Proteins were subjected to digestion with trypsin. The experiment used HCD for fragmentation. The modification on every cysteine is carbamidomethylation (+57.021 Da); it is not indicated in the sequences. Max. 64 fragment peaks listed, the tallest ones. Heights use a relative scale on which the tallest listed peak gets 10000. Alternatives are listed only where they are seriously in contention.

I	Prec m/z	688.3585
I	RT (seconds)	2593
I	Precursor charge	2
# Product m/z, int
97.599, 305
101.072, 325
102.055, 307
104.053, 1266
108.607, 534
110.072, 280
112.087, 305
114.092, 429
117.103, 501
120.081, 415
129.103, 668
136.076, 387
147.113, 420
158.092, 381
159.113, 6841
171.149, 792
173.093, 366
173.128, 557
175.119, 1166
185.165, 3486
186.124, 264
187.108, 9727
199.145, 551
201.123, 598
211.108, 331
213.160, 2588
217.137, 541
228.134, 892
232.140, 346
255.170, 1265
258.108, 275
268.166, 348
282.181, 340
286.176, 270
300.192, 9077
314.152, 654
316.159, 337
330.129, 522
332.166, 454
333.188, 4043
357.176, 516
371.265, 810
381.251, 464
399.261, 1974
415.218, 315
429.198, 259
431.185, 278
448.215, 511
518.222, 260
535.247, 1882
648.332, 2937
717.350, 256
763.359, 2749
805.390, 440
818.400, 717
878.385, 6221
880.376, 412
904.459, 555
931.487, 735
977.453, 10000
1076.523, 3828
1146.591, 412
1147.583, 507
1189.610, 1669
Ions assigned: 175.12 y1 +R | 232.14 y2 +G | 333.19 y3 +T | 448.22 y4 +D | 535.25 y5 +S | 648.33 y6 +I | 763.36 y7 +D | 878.39 y8 +D | 977.45 y9 +V | 1076.52 y10 +V | 1189.61 y11 +L | 187.11 b2 +SV | 300.19 b3 +L | 399.26 b4 +V | 158.09 y1-NH3 | 316.16 y3-NH3 | 431.19 y4-NH3 | 518.22 y5-NH3 | 282.18 b3-H2O | 381.25 b4-H2O | 159.11 a2 | 371.27 a4 | 171.15 internal VV-CO | 185.17 internal VL-CO | 199.15 internal VV | 213.16 internal VL | 330.13 internal VDD | 429.20 internal VVDD | 112.09 imm. R-NH3
Peptide: SVLVVDDISDTGR
Conf.: 0.99
Modified residues: none
Formula: C57H98N16O23
Calculated monoisotopic mass: 1374.6991 Da
Matched intensity: 81%
Stretches of unproven order: S1-V2
Another precursor seems to contribute: LSMILTDNNNIK (2+), giving 147.11 y1 | 201.12 b2 | 332.17 b3 | 717.35 y6 | 818.40 y7 | 931.49 y8